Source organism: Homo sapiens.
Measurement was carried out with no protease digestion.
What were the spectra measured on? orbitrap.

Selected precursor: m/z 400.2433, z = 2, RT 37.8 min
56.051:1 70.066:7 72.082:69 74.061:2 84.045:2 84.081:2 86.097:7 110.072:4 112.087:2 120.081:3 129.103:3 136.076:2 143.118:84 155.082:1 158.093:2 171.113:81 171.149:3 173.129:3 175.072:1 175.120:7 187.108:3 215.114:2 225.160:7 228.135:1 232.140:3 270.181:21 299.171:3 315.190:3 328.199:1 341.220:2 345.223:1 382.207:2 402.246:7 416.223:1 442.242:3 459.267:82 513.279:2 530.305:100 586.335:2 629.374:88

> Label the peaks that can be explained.
530.305 y6; 629.374 y7; 143.118 a2; 459.267 y5; 171.113 b2; 72.082 immonium V; 270.181 b3; 86.097 immonium L/I; 402.246 y4; 175.120 y1; 442.242 y5-NH3; 315.190 y7++; 299.171 internal-AGGL; 232.140 y2; 513.279 y6-NH3; 158.093 y1-NH3; 215.114 y2-NH3; 341.220 b4; 112.087 immonium R-NH3; 328.199 y3-NH3; 345.223 y3; 228.135 internal-VAG

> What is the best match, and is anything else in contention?
AVVAGGLGR (0.99)

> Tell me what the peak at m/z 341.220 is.
The m/z 341.220 peak is b4, meaning the first 4 residues (AVVA), charge 1+.

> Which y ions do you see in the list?
y1, y2, y3, y4, y5, y6 and y7.

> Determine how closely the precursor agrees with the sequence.
Against the calculated m/z of 400.2429, the error is +1.1 ppm.